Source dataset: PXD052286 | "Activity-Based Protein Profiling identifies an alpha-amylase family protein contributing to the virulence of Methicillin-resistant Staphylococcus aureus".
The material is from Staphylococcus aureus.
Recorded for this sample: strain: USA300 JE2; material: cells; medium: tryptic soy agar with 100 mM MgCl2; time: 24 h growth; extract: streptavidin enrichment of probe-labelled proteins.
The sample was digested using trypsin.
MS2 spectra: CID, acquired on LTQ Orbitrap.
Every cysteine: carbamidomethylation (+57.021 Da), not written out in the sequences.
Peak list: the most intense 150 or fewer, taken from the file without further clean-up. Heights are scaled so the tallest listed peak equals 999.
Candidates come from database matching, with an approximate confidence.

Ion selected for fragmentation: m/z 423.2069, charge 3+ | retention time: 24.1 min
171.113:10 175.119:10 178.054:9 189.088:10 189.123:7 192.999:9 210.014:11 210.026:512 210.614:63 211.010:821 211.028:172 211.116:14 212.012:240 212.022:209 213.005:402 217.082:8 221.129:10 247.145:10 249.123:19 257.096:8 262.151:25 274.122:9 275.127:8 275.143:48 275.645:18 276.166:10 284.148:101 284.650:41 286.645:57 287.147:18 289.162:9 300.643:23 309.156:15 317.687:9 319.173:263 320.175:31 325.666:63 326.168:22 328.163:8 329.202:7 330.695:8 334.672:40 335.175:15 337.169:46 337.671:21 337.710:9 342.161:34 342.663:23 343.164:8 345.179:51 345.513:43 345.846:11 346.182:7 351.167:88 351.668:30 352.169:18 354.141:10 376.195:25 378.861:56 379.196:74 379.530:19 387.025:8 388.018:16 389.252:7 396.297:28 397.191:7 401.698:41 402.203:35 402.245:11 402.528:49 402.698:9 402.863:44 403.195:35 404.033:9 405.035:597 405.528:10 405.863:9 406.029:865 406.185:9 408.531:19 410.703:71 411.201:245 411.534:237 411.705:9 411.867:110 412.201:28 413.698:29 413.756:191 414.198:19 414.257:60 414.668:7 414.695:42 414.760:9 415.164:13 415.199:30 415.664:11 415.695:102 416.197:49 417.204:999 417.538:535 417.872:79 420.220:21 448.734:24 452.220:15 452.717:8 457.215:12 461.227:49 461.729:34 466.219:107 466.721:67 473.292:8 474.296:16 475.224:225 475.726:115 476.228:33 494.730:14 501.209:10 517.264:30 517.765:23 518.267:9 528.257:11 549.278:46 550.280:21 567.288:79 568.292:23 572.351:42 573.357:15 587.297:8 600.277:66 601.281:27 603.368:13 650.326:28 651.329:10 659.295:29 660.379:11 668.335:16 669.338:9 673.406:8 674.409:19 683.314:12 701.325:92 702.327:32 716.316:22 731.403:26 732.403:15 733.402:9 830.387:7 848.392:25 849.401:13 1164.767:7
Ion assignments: 175.119 = y1, 262.151 = y2, 319.173 = y3, 420.220 = y4, 210.614 = y4²⁺, 567.288 = y5, 284.148 = y5²⁺, 668.335 = y6, 334.672 = y6²⁺, 217.082 = b2, 354.141 = b3, 501.209 = b4, 600.277 = b5, 300.643 = b5²⁺, 701.325 = b6, 351.167 = b6²⁺, 848.392 = b7, 475.224 = b8²⁺, 549.278 = y5-H2O, 275.143 = y5-H2O²⁺, 650.326 = y6-H2O, 325.666 = y6-H2O²⁺, 448.734 = y8-H2O²⁺, 517.264 = y9-H2O²⁺, 683.314 = b6-H2O, 342.161 = b6-H2O²⁺, 830.387 = b7-H2O, 415.695 = b7-H2O²⁺, 466.219 = b8-H2O²⁺, 494.730 = b9-H2O²⁺, 189.088 = a2, 417.204 = parent-H2O³⁺, 211.116 = y4²⁺+i, 275.645 = y5-H2O²⁺+i, 284.650 = y5²⁺+i, 320.175 = y3+i, 326.168 = y6-H2O²⁺+i, 335.175 = y6²⁺+i, 342.663 = b6-H2O²⁺+i, 343.164 = b6-H2O²⁺+2i, 351.668 = b6²⁺+i, 352.169 = b6²⁺+2i, 416.197 = b7-H2O²⁺+i, 417.538 = parent-H2O³⁺+i, 417.872 = parent-H2O³⁺+2i, 466.721 = b8-H2O²⁺+i, 475.726 = b8²⁺+i, 476.228 = b8²⁺+2i, 517.765 = y9-H2O²⁺+i, 518.267 = y9-H2O²⁺+2i, 550.280 = y5-H2O+i, 568.292 = y5+i, 601.281 = b5+i, 651.329 = y6-H2O+i, 669.338 = y6+i, 702.327 = b6+i, 849.401 = b7+i
Proposed peptides:
- DTHFVTFTGSR: 0.99
Mods: none
Mass error: -0.3 ppm
Share of listed intensity explained: 39%
Backbone bonds with an ion: 9 of 10
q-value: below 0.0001
From protein: 1-pyrroline-5-carboxylate dehydrogenase (rocA, P63939)
Position in protein: 250-260
Protein's organism: Staphylococcus aureus
Measured neutral mass: 1266.599 Da
Order not fixed by the main ion series: D1-T2